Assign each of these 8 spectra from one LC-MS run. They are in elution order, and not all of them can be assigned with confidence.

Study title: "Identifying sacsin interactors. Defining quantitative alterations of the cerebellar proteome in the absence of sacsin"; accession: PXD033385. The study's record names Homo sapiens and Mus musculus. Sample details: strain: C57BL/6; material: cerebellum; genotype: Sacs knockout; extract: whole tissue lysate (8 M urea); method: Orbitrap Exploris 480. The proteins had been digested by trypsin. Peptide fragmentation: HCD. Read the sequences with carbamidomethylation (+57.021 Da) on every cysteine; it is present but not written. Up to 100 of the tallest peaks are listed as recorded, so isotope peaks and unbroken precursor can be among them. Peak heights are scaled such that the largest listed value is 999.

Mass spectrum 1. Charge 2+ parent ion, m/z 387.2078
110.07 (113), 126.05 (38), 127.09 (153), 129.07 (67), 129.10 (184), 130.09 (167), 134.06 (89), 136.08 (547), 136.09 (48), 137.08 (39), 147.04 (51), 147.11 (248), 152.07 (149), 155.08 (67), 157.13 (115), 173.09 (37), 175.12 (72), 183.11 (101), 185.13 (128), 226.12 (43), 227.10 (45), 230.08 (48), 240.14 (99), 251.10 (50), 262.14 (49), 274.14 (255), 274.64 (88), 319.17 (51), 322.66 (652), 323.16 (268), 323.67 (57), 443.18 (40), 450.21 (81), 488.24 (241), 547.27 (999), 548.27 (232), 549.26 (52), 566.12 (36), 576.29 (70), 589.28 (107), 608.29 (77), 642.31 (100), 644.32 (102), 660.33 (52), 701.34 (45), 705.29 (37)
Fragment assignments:
147.11,y1 +K
262.14,y2 +D
488.24,y4 +PE
589.28,y5 +T
660.33,y6 +A
185.13,b2 +LA
129.10,y1-18
130.09,y1-17
642.31,y6-18
157.13,a2
443.18,int(TPED)
Candidate peptides:
#1 LATPEDK (probable, 85%)
#2 other (outside chance, 15%)
Residues the ladder does not order: P4-E5

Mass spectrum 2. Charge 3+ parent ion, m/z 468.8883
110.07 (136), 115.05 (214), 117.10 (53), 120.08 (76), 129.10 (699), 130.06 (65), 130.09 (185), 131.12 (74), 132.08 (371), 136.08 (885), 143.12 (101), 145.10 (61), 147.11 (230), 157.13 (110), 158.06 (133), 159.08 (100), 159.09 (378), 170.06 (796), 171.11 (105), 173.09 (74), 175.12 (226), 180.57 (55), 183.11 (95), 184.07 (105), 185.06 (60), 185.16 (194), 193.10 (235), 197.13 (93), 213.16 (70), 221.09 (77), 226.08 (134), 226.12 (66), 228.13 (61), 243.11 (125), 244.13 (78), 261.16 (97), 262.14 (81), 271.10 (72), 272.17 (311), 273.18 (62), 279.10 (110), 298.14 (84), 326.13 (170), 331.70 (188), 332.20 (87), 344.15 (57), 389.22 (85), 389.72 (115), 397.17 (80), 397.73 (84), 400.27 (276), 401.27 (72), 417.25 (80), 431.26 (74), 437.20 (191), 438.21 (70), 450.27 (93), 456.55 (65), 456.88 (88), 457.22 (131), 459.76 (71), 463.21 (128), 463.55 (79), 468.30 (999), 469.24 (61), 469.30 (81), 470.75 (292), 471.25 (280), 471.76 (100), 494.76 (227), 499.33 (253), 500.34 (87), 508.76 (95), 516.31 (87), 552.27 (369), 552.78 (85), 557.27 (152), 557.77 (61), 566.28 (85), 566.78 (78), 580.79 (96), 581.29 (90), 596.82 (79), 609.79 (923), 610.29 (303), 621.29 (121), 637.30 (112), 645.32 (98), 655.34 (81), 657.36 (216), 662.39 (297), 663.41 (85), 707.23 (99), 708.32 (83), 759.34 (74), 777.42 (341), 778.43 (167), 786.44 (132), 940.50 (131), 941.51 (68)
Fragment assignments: no ion series assigned
Candidate peptides: no confident match

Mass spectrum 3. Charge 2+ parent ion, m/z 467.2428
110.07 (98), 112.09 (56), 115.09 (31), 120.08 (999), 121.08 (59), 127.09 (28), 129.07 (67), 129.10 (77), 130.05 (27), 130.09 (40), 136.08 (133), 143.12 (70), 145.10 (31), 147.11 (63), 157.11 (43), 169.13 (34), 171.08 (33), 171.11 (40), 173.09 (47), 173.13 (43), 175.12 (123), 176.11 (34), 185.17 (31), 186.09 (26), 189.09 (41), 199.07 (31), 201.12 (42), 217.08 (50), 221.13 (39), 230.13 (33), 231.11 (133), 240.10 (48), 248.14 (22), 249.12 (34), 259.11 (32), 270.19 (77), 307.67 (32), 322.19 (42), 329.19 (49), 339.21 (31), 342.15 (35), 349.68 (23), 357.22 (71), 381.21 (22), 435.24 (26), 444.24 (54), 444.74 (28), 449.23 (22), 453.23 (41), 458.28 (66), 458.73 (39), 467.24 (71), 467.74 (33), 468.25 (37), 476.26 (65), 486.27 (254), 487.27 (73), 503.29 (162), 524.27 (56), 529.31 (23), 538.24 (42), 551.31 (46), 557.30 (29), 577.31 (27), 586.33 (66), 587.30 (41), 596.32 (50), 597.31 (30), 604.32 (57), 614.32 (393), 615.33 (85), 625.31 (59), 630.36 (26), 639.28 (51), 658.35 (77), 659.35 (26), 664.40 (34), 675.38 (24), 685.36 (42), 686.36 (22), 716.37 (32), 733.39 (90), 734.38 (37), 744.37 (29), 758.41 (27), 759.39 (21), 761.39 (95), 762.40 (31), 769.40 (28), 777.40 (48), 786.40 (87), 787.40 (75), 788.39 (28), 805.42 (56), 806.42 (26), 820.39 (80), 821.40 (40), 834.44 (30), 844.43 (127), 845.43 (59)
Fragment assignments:
175.12,y1 +R
329.19,y3 +GP
476.26,y4 +F
805.42,y7 +SEL
129.07,b2 +AG
157.11,y1-18
788.39,y7-17
844.43,y8-18
458.73,p-17^2
467.24,p^2
112.09,immonium R-17
120.08,immonium F
121.08,immonium F iso1
467.74,p^2 iso1
468.25,p^2 iso2
806.42,y7 iso1
845.43,y8-18 iso1
Candidate peptides:
#1 AGSELFGPR (favoured, 65%)
#2 other (outside chance, 35%)
Likely interfering peptide: RISEQFTAM[+15.9949]FR (3+, m/z 467.90): b2 270.19, y2 322.19, b3 357.22, b4 486.27, b5 614.32, b6 761.39

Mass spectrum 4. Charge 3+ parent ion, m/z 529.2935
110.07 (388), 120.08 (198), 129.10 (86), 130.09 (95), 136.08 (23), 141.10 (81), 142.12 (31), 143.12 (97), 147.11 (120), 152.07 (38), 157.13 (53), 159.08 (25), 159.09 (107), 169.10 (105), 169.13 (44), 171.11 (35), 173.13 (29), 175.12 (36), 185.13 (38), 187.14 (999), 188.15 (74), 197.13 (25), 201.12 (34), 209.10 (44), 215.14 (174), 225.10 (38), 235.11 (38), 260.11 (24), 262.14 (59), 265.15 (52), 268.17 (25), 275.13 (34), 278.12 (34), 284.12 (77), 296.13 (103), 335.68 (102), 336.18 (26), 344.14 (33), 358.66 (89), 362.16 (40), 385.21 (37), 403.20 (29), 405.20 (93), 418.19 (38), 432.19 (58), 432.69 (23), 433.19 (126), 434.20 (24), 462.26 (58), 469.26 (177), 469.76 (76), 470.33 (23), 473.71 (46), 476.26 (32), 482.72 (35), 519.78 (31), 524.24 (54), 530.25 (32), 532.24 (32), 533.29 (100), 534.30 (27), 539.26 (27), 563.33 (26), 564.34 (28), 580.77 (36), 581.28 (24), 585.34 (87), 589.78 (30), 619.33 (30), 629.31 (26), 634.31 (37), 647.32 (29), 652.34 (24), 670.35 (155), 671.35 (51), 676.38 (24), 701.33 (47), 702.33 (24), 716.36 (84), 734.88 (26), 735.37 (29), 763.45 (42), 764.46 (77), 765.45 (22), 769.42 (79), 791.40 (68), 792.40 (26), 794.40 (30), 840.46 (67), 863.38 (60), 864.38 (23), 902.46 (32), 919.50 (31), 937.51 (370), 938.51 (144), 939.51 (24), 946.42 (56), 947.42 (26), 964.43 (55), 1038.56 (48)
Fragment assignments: no ion series assigned
Candidate peptides: unassigned

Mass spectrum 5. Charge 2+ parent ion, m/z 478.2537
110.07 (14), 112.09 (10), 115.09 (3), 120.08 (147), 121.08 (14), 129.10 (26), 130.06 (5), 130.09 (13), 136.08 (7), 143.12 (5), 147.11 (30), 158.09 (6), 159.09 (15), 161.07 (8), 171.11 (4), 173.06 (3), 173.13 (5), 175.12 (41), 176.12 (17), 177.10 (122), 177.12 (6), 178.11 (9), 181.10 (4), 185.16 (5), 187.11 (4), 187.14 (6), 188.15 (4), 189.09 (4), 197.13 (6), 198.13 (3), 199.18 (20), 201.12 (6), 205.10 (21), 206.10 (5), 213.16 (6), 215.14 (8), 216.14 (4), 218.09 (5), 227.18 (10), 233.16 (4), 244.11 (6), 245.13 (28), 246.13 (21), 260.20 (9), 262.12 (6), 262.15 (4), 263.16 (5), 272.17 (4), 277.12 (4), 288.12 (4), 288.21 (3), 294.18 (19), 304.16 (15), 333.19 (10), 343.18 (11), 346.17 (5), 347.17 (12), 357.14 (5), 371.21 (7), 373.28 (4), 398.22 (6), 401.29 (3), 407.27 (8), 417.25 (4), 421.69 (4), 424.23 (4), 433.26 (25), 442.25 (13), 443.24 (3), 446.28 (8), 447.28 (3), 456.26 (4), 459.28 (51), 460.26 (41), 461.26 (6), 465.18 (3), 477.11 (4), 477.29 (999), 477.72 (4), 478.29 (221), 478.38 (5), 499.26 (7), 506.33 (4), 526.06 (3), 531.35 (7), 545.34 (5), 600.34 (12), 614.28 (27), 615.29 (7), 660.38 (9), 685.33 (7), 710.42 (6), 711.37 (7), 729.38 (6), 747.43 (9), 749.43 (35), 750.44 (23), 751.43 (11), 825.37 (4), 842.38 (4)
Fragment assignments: no ion series assigned
Candidate peptides: no peptide assigned

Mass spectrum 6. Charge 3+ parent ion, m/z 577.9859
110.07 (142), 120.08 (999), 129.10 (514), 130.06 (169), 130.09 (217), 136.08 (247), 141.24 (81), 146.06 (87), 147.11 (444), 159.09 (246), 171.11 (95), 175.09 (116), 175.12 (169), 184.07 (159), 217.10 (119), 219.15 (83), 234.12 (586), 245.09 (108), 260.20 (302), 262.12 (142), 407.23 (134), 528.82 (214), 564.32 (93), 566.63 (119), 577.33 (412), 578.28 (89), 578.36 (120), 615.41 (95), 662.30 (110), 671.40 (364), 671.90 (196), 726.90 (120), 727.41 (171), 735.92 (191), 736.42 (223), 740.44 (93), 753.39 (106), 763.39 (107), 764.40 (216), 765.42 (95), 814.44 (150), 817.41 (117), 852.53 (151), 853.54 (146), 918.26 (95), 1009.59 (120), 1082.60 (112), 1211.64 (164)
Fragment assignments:
147.11,y1 +K
260.20,y2 +L
615.41,y5 +ELL
528.82,y9^2
671.40,y11^2 +WV
735.92,y12^2 +E
262.12,b2 +NF
129.10,y1-18
130.09,y1-17
727.41,y12-17^2
245.09,b2-17
234.12,a2
171.11,int(VA)
120.08,immonium F
159.09,immonium W
671.90,y11^2 iso1
736.42,y12^2 iso1
Candidate peptides:
#1 NFEWVADRVELLLK (probable, 90%)
Protein match: Bifunctional phosphoribosylaminoimidazole carboxylase/phosphoribosylaminoimidazole succinocarboxamide synthetase (Paics, Q9DCL9)
Residues the ladder does not order: N1-F2, W4-V5, A6-V9, E10-L12

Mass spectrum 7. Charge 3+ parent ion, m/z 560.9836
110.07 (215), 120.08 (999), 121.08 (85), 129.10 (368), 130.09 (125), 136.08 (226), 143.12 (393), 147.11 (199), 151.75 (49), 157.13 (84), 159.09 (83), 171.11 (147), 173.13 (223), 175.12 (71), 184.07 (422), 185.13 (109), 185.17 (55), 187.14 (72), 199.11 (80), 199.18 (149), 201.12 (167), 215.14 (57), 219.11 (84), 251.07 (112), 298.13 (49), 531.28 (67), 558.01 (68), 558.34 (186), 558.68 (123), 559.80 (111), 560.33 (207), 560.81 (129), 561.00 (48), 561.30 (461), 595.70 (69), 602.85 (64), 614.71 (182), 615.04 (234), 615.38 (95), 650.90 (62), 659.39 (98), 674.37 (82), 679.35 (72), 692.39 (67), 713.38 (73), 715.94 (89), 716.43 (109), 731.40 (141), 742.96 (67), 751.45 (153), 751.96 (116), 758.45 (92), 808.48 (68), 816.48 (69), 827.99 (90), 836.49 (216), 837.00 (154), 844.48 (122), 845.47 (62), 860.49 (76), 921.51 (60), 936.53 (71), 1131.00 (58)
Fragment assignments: no ion series assigned
Candidate peptides: not identified

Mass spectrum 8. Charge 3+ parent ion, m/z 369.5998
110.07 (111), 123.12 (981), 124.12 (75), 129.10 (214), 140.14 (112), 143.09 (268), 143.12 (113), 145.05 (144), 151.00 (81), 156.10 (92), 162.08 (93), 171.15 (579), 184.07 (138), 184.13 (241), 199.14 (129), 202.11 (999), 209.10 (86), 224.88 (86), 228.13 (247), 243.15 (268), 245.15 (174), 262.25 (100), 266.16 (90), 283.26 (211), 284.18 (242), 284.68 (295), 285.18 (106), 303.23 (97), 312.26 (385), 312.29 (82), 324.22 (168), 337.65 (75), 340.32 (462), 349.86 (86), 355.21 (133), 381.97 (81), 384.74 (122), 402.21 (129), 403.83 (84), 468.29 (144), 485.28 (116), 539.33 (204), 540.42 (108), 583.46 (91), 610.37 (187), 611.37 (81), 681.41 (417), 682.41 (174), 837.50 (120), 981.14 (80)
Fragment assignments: no ion series assigned
Candidate peptides: no confident match